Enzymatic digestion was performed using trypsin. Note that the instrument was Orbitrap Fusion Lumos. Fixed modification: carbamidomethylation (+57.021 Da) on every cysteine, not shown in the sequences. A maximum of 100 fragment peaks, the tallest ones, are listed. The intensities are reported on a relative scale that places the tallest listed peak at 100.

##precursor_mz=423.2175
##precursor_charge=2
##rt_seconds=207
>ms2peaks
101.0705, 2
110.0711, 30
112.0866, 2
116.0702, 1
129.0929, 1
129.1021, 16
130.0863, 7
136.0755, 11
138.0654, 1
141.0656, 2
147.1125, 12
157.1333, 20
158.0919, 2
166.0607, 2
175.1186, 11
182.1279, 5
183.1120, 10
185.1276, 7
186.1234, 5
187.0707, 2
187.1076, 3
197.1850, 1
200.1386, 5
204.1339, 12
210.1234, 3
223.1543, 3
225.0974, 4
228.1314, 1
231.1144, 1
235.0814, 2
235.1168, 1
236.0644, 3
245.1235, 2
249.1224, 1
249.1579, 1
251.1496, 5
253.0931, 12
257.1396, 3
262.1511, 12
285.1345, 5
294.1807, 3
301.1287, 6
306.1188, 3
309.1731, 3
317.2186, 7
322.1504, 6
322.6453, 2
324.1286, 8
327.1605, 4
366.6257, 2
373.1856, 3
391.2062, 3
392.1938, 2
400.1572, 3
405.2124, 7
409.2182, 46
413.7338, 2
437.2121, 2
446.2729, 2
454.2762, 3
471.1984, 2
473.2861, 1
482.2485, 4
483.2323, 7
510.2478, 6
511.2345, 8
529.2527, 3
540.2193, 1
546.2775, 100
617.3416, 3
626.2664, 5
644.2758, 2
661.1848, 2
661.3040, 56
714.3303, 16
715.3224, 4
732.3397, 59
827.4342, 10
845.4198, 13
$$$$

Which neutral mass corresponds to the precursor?
Result 844.420 Da; calc: (m/z − 1.00728) × 2.

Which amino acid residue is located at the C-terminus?
It is arginine (R).

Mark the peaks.
H immonium (110.07) | R-NH3 immonium (112.09) | a2 (157.13) | y1-NH3 (158.09) | y1 (175.12) | b2 (185.13) | internal AD (187.07) | internal DH-CO (225.10) | y2-NH3 (245.12) | internal DH (253.09) | internal HF-CO (257.14) | y2 (262.15) | internal HF (285.13) | y5-H2O^2 (322.15) | y5-NH3^2 (322.65) | internal ADH (324.13) | y3-H2O (391.21) | y3-NH3 (392.19) | internal DHF (400.16) | y3 (409.22) | b4 (437.21) | internal ADHF (471.20) | y4-NH3 (529.25) | y4 (546.28) | y5-NH3 (644.28) | y5 (661.30) | y6-H2O (714.33) | y6 (732.34) | prec (845.42)

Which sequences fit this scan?
LADHFSR
Confidence: 99%
Also possible: nothing close

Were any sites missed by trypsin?
No.

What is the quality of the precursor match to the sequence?
The theoretical m/z is 423.2169, which gives an error of +1.5 ppm.